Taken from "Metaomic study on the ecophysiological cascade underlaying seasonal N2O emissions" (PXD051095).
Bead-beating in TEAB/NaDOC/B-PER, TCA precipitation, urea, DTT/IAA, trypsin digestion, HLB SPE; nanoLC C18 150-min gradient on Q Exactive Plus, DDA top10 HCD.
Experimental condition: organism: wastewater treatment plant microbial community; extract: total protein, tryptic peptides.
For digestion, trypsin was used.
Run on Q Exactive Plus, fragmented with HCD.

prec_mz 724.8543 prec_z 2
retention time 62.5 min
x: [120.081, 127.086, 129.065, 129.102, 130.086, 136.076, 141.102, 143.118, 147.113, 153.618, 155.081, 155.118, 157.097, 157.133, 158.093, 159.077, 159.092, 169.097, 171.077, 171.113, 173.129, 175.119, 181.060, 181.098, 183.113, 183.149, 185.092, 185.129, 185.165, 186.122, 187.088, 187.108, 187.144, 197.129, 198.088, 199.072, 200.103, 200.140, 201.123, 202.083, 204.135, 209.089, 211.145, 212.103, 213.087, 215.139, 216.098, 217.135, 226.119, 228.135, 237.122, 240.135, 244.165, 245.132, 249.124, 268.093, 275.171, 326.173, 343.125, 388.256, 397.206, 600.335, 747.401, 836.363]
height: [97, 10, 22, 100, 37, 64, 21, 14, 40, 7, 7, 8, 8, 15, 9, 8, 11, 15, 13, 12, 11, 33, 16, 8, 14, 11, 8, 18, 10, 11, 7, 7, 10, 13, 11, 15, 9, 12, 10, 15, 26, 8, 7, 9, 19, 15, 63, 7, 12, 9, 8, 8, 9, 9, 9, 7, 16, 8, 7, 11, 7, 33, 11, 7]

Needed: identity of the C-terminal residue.
K (lysine).

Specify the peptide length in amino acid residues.
It contains 14 residues.

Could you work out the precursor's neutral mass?
From (m/z − 1.00728) × 2 we get 1447.694 Da.

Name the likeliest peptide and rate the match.
TNSGINDFPDLAGK (very high)

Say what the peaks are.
{"F immonium": 120.08, "y1-18": 129.10, "y1-17": 130.09, "y1": 147.11, "y2-18": 186.12, "y2-17": 187.11, "b2-18": 198.09, "b2-17": 199.07, "y2": 204.14, "b2": 216.10, "y3": 275.17, "int PDL": 326.17, "b4-17": 343.13, "y4": 388.26, "int PDLA": 397.21, "y6": 600.34, "y7": 747.40}

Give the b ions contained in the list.
b2.

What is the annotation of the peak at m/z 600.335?
The ion y6 gives the peak at m/z 600.335; it corresponds to the last 6 residues (PDLAGK), charge 1+.